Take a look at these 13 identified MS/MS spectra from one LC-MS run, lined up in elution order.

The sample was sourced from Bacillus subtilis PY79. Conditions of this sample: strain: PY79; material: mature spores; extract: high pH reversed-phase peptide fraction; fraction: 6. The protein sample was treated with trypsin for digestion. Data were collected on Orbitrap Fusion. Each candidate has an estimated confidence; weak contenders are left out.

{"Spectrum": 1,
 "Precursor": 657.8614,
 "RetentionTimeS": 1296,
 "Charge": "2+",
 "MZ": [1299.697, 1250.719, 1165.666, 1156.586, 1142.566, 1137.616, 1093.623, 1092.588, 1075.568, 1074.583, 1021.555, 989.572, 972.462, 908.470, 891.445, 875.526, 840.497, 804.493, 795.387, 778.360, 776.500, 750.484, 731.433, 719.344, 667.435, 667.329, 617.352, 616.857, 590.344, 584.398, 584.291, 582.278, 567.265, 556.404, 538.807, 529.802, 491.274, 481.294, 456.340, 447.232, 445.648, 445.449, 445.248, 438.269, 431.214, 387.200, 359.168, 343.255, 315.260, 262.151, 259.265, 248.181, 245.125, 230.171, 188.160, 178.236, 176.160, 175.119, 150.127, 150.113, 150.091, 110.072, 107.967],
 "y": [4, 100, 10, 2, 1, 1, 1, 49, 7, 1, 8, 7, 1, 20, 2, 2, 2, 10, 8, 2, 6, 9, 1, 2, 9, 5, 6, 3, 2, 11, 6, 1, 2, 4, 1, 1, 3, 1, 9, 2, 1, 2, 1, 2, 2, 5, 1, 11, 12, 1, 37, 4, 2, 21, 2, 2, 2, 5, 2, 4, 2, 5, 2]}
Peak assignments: y1 +R (175.119); y2 +S (262.151); y4 +AN (447.232); y5 +H (584.291); y8 +LQM(+15.99) (972.462); b1 +(+229.16)-I (343.255); b2 +L (456.340); b3 +Q (584.398); b4 +M(+15.99) (731.433); y2-NH3 (245.125); y3-NH3 (359.168); y5-NH3 (567.265); y6-CH4SO (667.329); y7-CH4SO (795.387); y8-CH4SO (908.470); b4-CH4SO (667.435); b5-CH4SO (804.493); b6-CH4SO (875.526); b7-CH4SO (989.572); a1 (315.260); a3 (556.404); imm(H) (110.072); cleaved tag (230.171)
Assignment: (+229.16)-ILQM(+15.99)HANSR [99%]
Calculated mass: 1313.7077 Da
Bond coverage: 7 of 8
Measured neutral mass: 1313.708 Da
Order not fixed by the main ion series: A6-N7

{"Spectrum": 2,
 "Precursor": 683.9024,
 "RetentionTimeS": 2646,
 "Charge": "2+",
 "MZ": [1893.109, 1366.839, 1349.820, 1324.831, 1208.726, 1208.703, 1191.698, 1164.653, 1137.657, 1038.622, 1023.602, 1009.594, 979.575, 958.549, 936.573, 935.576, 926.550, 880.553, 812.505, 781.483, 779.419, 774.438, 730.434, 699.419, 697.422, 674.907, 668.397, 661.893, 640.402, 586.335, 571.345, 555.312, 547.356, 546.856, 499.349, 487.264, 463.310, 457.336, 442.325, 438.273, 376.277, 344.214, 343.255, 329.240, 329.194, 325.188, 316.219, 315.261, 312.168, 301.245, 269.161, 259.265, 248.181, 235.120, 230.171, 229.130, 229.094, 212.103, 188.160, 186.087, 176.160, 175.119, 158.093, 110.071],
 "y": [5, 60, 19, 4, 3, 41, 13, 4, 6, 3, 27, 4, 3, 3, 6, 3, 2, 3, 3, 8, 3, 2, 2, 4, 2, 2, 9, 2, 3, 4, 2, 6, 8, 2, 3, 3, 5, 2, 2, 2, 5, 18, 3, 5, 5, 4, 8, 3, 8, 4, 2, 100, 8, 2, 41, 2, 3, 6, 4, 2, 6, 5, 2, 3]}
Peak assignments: y1 +R (175.119); y3 +PG (329.194); y5 +GT (487.264); y6 +V (586.335); y7 +I (699.419); y8 +I (812.505); y9 +N (926.550); y10 +P (1023.602); b1 +(+229.16)-N (344.214); b3 +PN (555.312); b4 +I (668.397); b5 +I (781.483); b6 +V (880.553); b8 +GT (1038.622); y1-NH3 (158.093); y3-NH3 (312.168); a1 (316.219); a4 (640.402); prec-H2O²⁺ (674.907); int(PNI) (325.188); int(PNII) (438.273); cleaved tag (230.171)
Assignment: (+229.16)-NPNIIVGTPGR [99%]
Calculated mass: 1365.7931 Da
Bond coverage: 8 of 10
Measured neutral mass: 1365.790 Da
Order not fixed by the main ion series: G7-T8, P9-G10

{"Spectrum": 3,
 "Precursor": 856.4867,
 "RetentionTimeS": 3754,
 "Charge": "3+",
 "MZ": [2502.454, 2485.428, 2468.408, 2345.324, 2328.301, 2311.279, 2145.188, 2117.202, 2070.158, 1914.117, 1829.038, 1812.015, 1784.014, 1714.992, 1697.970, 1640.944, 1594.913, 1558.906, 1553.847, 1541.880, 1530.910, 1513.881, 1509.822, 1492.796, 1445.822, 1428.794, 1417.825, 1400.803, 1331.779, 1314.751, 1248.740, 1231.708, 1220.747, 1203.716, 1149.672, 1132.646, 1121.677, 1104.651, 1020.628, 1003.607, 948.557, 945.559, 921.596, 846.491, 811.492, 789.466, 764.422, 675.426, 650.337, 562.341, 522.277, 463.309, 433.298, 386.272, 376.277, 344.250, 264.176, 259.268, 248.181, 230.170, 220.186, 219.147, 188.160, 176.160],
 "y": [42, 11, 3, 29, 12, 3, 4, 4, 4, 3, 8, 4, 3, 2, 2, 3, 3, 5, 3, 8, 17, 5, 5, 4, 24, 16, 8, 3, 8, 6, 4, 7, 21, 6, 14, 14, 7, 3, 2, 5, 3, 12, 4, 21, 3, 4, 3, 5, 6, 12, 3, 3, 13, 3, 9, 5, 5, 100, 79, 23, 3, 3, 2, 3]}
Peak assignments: y1 +K(+229.16) (376.277); y2 +G (433.298); y3 +E (562.341); y4 +I (675.426); y5 +N (789.466); y6 +G (846.491); y7 +V (945.559); b1 +(+229.16)-R (386.272); b7 (1020.628); b8 +E (1149.672); b9 +V (1248.740); b11 +M(+15.99)N (1509.822); b7-NH3 (1003.607); b8-NH3 (1132.646); b9-NH3 (1231.708); b10-CH4SO (1331.779); b11-CH4SO (1445.822); b11-NH3 (1492.796); b12-CH4SO (1558.906); b14-CH4SO (1714.992); b15-CH4SO (1829.038); a8 (1121.677); a9 (1220.747); cleaved tag (230.170)
Assignment: (+229.16)-RPRPNVAEVM(+15.99)NIVGNIEGK(+229.16) [99%]
Calculated mass: 2566.4419 Da
Bond coverage: 12 of 18
Measured neutral mass: 2566.438 Da
Order not fixed by the main ion series: P2-A7, M10-N11

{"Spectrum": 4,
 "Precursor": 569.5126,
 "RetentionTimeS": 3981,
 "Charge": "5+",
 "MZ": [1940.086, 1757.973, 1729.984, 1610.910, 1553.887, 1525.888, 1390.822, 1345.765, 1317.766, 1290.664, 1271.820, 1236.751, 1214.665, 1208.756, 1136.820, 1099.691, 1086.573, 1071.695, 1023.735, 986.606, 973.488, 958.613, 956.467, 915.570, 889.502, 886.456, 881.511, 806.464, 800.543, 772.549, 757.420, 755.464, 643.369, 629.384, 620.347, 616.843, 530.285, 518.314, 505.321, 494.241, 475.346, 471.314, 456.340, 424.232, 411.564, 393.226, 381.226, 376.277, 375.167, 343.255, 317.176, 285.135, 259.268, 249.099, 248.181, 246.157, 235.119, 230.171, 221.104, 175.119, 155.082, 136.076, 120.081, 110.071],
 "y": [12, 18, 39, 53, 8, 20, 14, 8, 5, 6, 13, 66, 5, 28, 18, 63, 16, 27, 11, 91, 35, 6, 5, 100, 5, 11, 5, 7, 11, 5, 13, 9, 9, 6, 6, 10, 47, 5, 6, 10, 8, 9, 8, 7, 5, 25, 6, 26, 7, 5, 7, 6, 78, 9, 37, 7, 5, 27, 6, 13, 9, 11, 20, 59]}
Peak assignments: y1 +R (175.119); y2 +A (246.157); y3 +F (393.226); y4 +H (530.285); y5 +I (643.369); y6 +N (757.420); y7 +E (886.456); y8 +S (973.488); y9 +L (1086.573); y11 +GF (1290.664); b3 +(+229.16)-NK(+229.16)V (800.543); b4 +D (915.570); b5 +A (986.606); b6 +I (1099.691); b7 +H (1236.751); b9 +PG (1390.822); b10 +Y (1553.887); b11 +G (1610.910); b12 +F (1757.973); y8-NH3 (956.467); b14-H2O (1940.086); a3 (772.549); a5 (958.613); a6 (1071.695); a7 (1208.756); a10 (1525.888); a12 (1729.984); int(PG) (155.082); int(HP) (235.119); int(HF) (285.135); int(PGYG) (375.167); imm(H) (110.071); imm(F) (120.081); imm(Y) (136.076); cleaved tag (230.171)
Assignment: (+229.16)-NK(+229.16)VDAIHPGYGFLSENIHFAR [99%]
Calculated mass: 2842.5284 Da
Bond coverage: 17 of 20
Measured neutral mass: 2842.527 Da
Order not fixed by the main ion series: N1-V3, P8-G9

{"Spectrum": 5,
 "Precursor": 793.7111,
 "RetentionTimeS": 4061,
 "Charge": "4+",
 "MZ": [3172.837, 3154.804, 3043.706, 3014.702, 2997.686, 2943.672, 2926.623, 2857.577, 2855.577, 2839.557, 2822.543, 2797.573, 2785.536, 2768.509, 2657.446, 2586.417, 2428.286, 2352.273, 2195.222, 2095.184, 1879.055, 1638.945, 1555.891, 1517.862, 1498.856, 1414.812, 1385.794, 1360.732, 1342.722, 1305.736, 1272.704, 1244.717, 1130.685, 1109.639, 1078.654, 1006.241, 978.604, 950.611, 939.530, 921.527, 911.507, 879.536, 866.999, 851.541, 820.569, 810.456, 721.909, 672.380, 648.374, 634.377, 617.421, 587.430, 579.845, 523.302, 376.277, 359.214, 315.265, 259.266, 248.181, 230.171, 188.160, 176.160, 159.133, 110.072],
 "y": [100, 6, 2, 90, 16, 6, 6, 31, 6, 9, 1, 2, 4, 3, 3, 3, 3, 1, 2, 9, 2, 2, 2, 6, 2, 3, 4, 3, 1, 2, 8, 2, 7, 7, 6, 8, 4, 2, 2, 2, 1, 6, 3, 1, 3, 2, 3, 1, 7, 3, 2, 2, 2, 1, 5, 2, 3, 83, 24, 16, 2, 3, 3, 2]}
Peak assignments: y1 +K(+229.16) (376.277); y3 +SK(+229.16) (820.569); y5 +EE (1078.654); y9 (1517.862); b1 +(+229.16)-K(+229.16) (587.430); b3 +YE (879.536); b4 +V (978.604); b5 +M (1109.639); b6 +Y (1272.704); b7 +I (1385.794); b15 (2352.273); a3 (851.541); a4 (950.611); a6 (1244.717); cleaved tag (230.171)
Assignment: (+229.16)-K(+229.16)YEVMYIIRPNIDEESK(+229.16)K(+229.16) [90%]
Calculated mass: 3170.8185 Da
Bond coverage: 10 of 17
Measured neutral mass: 3170.815 Da
Order not fixed by the main ion series: Y2-E3, I8-R9, P10-D13, S16-K17

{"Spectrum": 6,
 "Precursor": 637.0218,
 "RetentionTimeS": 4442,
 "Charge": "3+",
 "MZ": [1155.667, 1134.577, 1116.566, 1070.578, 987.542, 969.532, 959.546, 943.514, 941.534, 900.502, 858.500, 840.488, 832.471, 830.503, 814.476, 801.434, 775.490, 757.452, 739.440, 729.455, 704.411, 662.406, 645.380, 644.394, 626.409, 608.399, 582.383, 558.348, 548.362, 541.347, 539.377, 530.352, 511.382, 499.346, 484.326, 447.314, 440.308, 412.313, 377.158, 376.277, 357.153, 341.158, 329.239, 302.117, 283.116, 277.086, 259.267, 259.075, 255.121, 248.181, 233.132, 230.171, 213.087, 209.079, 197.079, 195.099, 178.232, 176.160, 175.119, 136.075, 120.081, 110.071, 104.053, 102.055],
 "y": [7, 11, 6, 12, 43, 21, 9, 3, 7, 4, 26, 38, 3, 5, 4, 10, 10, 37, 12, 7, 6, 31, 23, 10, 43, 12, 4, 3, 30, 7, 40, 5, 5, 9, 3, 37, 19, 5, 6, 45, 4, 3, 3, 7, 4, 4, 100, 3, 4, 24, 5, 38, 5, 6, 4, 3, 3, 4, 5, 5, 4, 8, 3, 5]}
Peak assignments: y1 +K(+229.16) (376.277); y2 +A (447.314); y3 +T (548.362); y4 +N (662.406); y5 +L (775.490); b2 +(+229.16)-PL (440.308); b3 +V (539.377); b4 +S (626.409); b5 +M (757.452); b6 +T (858.500); b7 +E (987.542); b8 +M(+15.99) (1134.577); y3-H2O (530.352); y4-H2O (644.394); y4-NH3 (645.380); b4-H2O (608.399); b5-H2O (739.440); b6-H2O (840.488); b7-H2O (969.532); b8-CH4SO (1070.578); b8-H2O (1116.566); a2 (412.313); a3 (511.382); a5 (729.455); a6 (830.503); a7 (959.546); int(EM(+15.99)-H2O) (259.075); int(EM(+15.99)) (277.086); imm(E) (102.055); imm(M) (104.053); cleaved tag (230.171)
Assignment: (+229.16)-PLVSMTEM(+15.99)LNTAK(+229.16) [99%]
Calculated mass: 1908.0466 Da
Bond coverage: 11 of 12
Measured neutral mass: 1908.044 Da
Order not fixed by the main ion series: P1-L2

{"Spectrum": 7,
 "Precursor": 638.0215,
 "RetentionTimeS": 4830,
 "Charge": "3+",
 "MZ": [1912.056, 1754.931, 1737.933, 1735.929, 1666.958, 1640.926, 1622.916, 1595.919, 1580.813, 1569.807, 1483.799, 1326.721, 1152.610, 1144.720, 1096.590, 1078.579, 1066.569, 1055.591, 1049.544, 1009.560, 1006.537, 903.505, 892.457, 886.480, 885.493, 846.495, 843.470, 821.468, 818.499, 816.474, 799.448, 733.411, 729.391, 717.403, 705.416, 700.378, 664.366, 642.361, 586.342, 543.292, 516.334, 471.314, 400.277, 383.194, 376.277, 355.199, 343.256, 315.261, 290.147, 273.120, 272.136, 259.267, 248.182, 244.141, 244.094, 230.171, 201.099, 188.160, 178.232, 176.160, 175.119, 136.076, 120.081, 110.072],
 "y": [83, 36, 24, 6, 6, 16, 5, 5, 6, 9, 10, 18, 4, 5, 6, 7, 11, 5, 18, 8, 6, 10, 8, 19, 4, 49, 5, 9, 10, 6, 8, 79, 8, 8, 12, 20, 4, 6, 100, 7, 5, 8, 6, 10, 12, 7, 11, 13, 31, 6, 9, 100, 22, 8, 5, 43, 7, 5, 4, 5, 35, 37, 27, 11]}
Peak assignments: y1 +R (175.119); y2 +D (290.147); y6 (717.403); y7 +V (816.474); y8 +S (903.505); y9 +Y (1066.569); y11 +FL (1326.721); y14 +GAD (1569.807); b1 +(+229.16)-I (343.256); b2 +G (400.277); b3 +A (471.314); b4 +D (586.342); b5 +F (733.411); b6 +L (846.495); b7 +Y (1009.560); b8 +S (1096.590); b13 (1622.916); b14 +D (1737.933); y2-H2O (272.136); y2-NH3 (273.120); y6-NH3 (700.378); y7-NH3 (799.448); y8-H2O (885.493); y8-NH3 (886.480); y9-NH3 (1049.544); b8-H2O (1078.579); a1 (315.261); a5 (705.416); a6 (818.499); prec (1912.056); int(GAD) (244.094); imm(F) (120.081); imm(Y) (136.076); cleaved tag (230.171)
Assignment: (+229.16)-IGADFLYSVGTLRDR [99%]
Calculated mass: 1911.0417 Da
Bond coverage: 11 of 14
Measured neutral mass: 1911.043 Da
Order not fixed by the main ion series: G10-R13

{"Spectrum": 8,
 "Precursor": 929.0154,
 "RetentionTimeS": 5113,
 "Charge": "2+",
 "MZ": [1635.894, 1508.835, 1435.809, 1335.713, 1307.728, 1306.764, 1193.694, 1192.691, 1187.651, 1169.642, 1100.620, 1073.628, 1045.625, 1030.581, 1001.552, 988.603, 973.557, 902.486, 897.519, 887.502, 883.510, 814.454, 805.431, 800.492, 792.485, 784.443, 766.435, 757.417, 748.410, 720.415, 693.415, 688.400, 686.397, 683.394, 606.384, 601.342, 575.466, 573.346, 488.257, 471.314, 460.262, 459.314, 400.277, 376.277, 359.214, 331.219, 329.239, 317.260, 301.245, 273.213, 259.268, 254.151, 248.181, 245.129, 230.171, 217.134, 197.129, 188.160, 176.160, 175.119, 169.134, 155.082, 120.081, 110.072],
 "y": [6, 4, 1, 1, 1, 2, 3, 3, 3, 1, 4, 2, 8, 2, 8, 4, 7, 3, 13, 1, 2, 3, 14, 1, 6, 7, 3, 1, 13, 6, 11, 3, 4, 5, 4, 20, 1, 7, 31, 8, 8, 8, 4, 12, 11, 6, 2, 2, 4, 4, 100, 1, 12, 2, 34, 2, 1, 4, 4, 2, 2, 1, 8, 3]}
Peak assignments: y1 +K(+229.16) (376.277); y4 +SFM(+15.99) (757.417); b1 +(+229.16)-E (359.214); b2 +E (488.257); b3 +L (601.342); b4 +F (748.410); b5 +G (805.431); b6 +P (902.486); b7 +V (1001.552); b8 +V (1100.620); b9 +S (1187.651); y2-CH4SO (459.314); y3-CH4SO (606.384); y4-CH4SO (693.415); y5-CH4SO (792.485); y7-CH4SO (988.603); y8-CH4SO (1045.625); y9-CH4SO (1192.691); b9-H2O (1169.642); a1 (331.219); a2 (460.262); a3 (573.346); a4 (720.415); a7 (973.557); int(GPV) (254.151); imm(F) (120.081); cleaved tag (230.171); y9-CH4SO iso1 (1193.694)
Assignment: (+229.16)-EELFGPVVSFM(+15.99)K(+229.16) [99%]
Calculated mass: 1856.0160 Da
Bond coverage: 10 of 11
Measured neutral mass: 1856.016 Da
Order not fixed by the main ion series: F10-M11

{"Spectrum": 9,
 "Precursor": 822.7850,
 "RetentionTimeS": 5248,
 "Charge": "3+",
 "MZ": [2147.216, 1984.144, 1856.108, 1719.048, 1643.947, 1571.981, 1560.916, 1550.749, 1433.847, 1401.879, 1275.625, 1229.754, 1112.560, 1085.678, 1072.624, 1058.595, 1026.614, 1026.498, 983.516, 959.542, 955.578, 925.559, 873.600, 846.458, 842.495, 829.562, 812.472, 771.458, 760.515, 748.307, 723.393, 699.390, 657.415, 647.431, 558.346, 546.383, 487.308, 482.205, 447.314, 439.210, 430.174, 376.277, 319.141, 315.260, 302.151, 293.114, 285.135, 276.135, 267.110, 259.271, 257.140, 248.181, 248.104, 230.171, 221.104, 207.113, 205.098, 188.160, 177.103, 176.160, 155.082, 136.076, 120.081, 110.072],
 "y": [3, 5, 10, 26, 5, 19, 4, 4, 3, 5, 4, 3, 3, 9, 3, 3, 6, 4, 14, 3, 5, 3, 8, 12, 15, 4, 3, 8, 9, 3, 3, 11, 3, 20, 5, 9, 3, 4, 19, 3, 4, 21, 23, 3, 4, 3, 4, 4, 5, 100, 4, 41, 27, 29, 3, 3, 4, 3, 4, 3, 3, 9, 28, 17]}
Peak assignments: y1 +K(+229.16) (376.277); y4 +MTD (723.393); y7 +STD (1026.498); b3 +(+229.16)-NIT (558.346); b4 +V (657.415); b5 +N (771.458); b6 +A (842.495); b7 +I (955.578); b8 +A (1026.614); imm(F) (120.081); cleaved tag (230.171)
Assignment: (+229.16)-NITVNAIAPGFISTDMTDK(+229.16) [99%]
Calculated mass: 2465.3242 Da
Bond coverage: 9 of 18
Measured neutral mass: 2465.333 Da
Order not fixed by the main ion series: N1-T3, P9-I12, S13-D15, M16-D18

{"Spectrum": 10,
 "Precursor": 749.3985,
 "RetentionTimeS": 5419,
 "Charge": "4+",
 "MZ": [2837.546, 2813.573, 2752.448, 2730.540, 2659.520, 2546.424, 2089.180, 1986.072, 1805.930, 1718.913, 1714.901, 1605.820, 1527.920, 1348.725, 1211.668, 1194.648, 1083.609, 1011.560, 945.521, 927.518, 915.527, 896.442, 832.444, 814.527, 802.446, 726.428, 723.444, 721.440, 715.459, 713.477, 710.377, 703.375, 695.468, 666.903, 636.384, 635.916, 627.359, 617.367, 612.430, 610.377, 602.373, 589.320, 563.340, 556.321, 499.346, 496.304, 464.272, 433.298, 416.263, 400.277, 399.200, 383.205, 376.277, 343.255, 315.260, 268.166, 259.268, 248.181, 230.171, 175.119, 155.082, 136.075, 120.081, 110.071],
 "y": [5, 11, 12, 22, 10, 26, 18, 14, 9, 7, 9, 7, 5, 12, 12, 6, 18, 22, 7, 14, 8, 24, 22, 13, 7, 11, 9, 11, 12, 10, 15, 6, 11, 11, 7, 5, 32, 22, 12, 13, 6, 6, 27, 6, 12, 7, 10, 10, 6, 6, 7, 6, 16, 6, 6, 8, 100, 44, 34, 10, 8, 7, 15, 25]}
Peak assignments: y1 +R (175.119); y8 (927.518); y10 +GV (1083.609); y11 +Q (1211.668); y12 +H (1348.725); y15 +EGA (1605.820); y16 +I (1718.913); y19 +PGL (1986.072); b2 +(+229.16)-SF (464.272); b3 +V (563.340); b4 +M(+15.99) (710.377); b6 +AD (896.442); y11-NH3 (1194.648); b6-CH4SO (832.444); b7-CH4SO (945.521); int(LPG) (268.166); imm(H) (110.071); imm(F) (120.081); cleaved tag (230.171)
Assignment: (+229.16)-SFVM(+15.99)ADLPGLIEGAHQGVGLGHQFLR [90%]
Calculated mass: 2993.5748 Da
Bond coverage: 12 of 25
Measured neutral mass: 2993.565 Da
Order not fixed by the main ion series: S1-F2, A5-D6, P8-L10, E12-A14, G17-V18, G19-L25

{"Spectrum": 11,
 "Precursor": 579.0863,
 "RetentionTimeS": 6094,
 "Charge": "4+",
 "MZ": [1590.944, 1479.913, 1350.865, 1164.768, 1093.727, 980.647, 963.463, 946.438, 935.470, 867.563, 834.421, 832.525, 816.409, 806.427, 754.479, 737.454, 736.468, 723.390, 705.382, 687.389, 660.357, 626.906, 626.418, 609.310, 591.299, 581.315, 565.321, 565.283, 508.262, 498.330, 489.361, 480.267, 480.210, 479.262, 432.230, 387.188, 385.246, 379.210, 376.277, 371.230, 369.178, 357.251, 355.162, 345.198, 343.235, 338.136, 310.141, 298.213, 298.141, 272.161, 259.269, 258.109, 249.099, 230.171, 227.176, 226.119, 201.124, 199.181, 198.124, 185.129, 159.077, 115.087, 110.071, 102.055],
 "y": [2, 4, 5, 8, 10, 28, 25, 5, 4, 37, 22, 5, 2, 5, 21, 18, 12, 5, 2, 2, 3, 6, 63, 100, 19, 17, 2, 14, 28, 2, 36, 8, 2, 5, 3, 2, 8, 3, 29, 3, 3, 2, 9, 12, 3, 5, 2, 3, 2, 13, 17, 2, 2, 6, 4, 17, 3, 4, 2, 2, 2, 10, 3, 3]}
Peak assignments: y1 +K(+229.16) (376.277); y2 +L (489.361); y3 +H (626.418); y4 +Q (754.479); y5 +L (867.563); y6 +I (980.647); y7 +I (1093.727); y8 +A (1164.768); y10 +VS (1350.865); y11 +E (1479.913); b1 +(+229.16)-D (345.198); b2 +Y (508.262); b3 +T (609.310); b5 +PQ (834.421); b6 +E (963.463); y4-H2O (736.468); y4-NH3 (737.454); y12-NH3 (1590.944); b3-H2O (591.299); b5-H2O (816.409); b6-NH3 (946.438); a2 (480.267); a3 (581.315); a5 (806.427); a6 (935.470); int(SA) (159.077); int(AI) (185.129); int(PQ-CO) (198.124); int(II-CO) (199.181); int(PQ) (226.119); int(II) (227.176); int(QE) (258.109); int(SAI) (272.161); int(AII) (298.213); int(PQE) (355.162); int(VSAI) (371.230); int(LQH) (379.210); int(SAII) (385.246); int(EVSA) (387.188); imm(E) (102.055); imm(H) (110.071); cleaved tag (230.171)
Assignment: (+229.16)-DYTPQEVSAIILQHLK(+229.16) [99%]
Calculated mass: 2312.3146 Da
Bond coverage: 13 of 15
Measured neutral mass: 2312.316 Da
Order not fixed by the main ion series: P4-Q5, V7-S8

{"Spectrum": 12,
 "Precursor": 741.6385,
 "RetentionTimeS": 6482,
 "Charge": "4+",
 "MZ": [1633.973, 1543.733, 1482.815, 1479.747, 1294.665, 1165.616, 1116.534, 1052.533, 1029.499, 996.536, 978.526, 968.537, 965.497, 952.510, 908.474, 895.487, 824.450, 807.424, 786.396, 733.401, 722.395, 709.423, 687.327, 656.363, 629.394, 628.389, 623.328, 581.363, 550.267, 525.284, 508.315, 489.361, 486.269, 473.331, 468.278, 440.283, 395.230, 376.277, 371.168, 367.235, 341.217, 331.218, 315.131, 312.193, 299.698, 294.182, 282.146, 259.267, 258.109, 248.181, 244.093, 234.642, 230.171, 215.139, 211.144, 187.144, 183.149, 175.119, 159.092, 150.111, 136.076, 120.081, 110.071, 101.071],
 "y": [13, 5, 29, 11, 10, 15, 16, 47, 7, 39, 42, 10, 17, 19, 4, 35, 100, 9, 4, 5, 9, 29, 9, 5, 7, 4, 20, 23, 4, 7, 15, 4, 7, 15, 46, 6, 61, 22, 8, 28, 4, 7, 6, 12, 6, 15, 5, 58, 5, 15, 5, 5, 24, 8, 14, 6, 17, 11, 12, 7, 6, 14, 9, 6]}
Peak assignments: y1 +R (175.119); y4 +M(+15.99)LD (550.267); y5 +H (687.327); y6 +V (786.396); y8 +GW (1029.499); y9 +S (1116.534); y13 (1543.733); b1 +(+229.16)-T (331.218); b2 +H (468.278); b2²⁺ (234.642); b3 +L (581.363); b4 +Q (709.423); b5 +D (824.450); b6 +A (895.487); b7 +T (996.536); y4-CH4SO (486.269); y5-CH4SO (623.328); y6-CH4SO (722.395); y7-CH4SO (908.474); y8-CH4SO (965.497); y9-CH4SO (1052.533); y10-CH4SO (1165.616); y11-CH4SO (1294.665); y13-CH4SO (1479.747); b5-NH3 (807.424); b7-H2O (978.526); a2 (440.283); a7 (968.537); int(PL-CO) (183.149); int(LT-CO) (187.144); int(PL) (211.144); int(LT) (215.139); int(QD) (244.093); int(QE) (258.109); int(TPL-H2O) (294.182); int(TPL) (312.193); int(QDA) (315.131); imm(Q) (101.071); imm(H) (110.071); imm(W) (159.092); cleaved tag (230.171)
Assignment: (+229.16)-THLQDATPLTLGQEISGWVHM(+15.99)LDR [99%]
Calculated mass: 2962.5174 Da
Bond coverage: 14 of 23
Measured neutral mass: 2962.525 Da
Order not fixed by the main ion series: P8-L11, G12-I15, G17-W18, M21-D23

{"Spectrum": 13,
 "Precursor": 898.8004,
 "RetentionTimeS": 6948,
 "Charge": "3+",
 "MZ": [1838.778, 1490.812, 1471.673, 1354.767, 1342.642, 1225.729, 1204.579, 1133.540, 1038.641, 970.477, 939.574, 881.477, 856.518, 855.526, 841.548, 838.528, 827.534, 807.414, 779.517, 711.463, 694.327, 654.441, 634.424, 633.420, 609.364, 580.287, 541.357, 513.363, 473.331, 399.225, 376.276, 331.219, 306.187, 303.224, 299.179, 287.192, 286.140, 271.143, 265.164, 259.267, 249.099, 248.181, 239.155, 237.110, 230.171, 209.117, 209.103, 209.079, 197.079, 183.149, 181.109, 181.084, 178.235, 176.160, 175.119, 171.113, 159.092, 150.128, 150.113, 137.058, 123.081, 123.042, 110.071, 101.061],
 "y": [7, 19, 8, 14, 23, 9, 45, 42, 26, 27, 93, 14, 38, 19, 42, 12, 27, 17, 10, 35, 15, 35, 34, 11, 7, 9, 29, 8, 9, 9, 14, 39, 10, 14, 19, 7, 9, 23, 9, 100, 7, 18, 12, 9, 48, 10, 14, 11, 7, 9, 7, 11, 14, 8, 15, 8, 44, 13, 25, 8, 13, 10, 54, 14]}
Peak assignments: y1 +R (175.119); y3²⁺ +QN (209.117); y4 +Y (580.287); y5 +N (694.327); y6 +L (807.414); y7 +Y (970.477); y8 +Y (1133.540); y9 +A (1204.579); b1 +(+229.16)-T (331.219); b3 +PI (541.357); b4 +L (654.441); b5 +G (711.463); b7 +LD (939.574); b8 +V (1038.641); a1 (303.224); a3 (513.363); int(LG) (171.113); int(HA-CO) (181.109); int(HA) (209.103); int(GLD) (286.140); int(LGLD) (399.225); int(PILGLD) (609.364); imm(H) (110.071); imm(W) (159.092); cleaved tag (230.171)
Assignment: (+229.16)-TPILGLDVWEHAYYLNYQNR [99%]
Calculated mass: 2693.3805 Da
Bond coverage: 14 of 19
Measured neutral mass: 2693.379 Da
Order not fixed by the main ion series: P2-I3, L6-D7, W9-H11, Q18-N19